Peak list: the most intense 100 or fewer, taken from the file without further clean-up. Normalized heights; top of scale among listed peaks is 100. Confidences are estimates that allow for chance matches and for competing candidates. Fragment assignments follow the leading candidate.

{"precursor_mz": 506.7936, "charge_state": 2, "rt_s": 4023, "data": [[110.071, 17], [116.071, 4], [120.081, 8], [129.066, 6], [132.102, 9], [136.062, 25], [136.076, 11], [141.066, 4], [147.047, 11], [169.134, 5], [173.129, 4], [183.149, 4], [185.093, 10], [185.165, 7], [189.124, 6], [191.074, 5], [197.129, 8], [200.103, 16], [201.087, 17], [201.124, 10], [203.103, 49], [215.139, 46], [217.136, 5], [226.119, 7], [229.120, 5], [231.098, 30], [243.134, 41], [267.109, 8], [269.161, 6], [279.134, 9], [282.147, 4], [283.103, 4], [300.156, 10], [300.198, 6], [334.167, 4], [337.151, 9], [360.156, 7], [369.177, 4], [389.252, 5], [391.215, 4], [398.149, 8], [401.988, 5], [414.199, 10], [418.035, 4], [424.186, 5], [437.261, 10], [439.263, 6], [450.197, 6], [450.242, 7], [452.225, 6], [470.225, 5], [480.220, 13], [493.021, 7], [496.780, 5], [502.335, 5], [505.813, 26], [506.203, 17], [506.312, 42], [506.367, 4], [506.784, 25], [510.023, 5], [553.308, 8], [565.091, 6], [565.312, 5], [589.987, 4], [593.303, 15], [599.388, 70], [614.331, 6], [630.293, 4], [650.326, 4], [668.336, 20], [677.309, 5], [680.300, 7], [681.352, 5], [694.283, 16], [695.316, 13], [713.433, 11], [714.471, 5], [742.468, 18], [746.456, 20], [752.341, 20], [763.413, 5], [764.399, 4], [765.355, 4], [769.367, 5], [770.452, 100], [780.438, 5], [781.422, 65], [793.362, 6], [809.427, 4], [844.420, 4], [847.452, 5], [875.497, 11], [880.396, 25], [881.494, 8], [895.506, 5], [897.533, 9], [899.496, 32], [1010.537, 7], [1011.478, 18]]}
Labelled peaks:
132.102 → y1 +I
389.252 → y3 +RT
502.335 → y4 +L
599.388 → y5 +P
300.198 → y5 2+
713.433 → y6 +N
770.452 → y7 +G
899.496 → y8 +E
243.134 → b2 +LE
300.156 → b3 +G
414.199 → b4 +N
780.438 → b7 +PLR
282.147 → b3-H2O
763.413 → b7-NH3
215.139 → a2
Peptide matches:
- LEGNPLRTI, probability 99%
Modified residues: none | Molecular formula: C44H77N13O14 | Theoretical neutral mass: 1011.5713 Da | Backbone bonds with an ion: 8 of 8 | Protein's organism: Homo sapiens | Precursor neutral mass: 1011.573 Da

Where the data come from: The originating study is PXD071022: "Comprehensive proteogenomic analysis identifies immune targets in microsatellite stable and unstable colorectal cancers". Taxon: Homo sapiens. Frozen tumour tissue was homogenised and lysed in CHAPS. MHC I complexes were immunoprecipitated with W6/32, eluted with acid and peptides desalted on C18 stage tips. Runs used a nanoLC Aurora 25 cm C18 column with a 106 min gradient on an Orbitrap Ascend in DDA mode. Conditions of this sample: material: primary tumor tissue (large intestine); clinical group: mucinous adenocarcinoma; extract: HLA class I peptides (W6/32 immunoprecipitation). No enzymatic digestion preceded the measurement of these peptides. The instrument used was Orbitrap Ascend.